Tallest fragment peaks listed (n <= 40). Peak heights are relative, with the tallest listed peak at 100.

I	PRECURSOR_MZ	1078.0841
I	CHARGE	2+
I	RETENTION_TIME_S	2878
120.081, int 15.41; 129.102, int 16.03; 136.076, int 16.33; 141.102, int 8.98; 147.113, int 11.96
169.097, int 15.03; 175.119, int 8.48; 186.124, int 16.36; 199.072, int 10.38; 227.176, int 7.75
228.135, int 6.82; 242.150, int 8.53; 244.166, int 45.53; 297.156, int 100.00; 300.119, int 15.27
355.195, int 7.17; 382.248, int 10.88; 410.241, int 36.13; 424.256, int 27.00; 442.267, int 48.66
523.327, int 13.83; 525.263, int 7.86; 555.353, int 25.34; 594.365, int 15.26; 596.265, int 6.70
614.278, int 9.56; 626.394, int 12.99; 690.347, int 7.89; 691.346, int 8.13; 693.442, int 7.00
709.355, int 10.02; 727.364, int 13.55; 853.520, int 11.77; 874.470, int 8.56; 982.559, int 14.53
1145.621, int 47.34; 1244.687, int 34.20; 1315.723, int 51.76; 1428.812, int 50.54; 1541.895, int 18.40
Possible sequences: {"DTTPAQILAVYENLALPTPK": "almost certain, 99%"}
Formula: C98H159N23O31 | Theoretical neutral mass: 2154.1572 Da | Precursor mass error: -1.7 ppm | Explained intensity: 88% | Precursor neutral mass: 2154.154 Da | Order not shown by the fragments: D1-Q6, N13-L14, P17-T18
Labelled peaks:
297.156	int(PAQ)
1315.723	y12
1428.812	y13
442.267	y4
1145.621	y10
244.166	y2
410.241	int(PAQI)
1244.687	y11
424.256	y4-H2O
555.353	y5
1541.895	y14
136.076	Y immonium
129.102	y1-H2O
300.119	b3-H2O
594.365	int(PAQILA)
169.097	int(PA)
982.559	y9
523.327	int(PAQIL)
727.364	b7
626.394	y6
147.113	y1
853.520	y8
199.072	b2-H2O
709.355	b7-H2O
614.278	b6
141.102	int(PA-CO)
242.150	int(QI)
227.176	int(IL)
228.135	int(NL)
596.265	b6-H2O

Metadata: Protein digestion was performed with trypsin. Fragmentation was carried out by HCD, with Q Exactive HF as the instrument.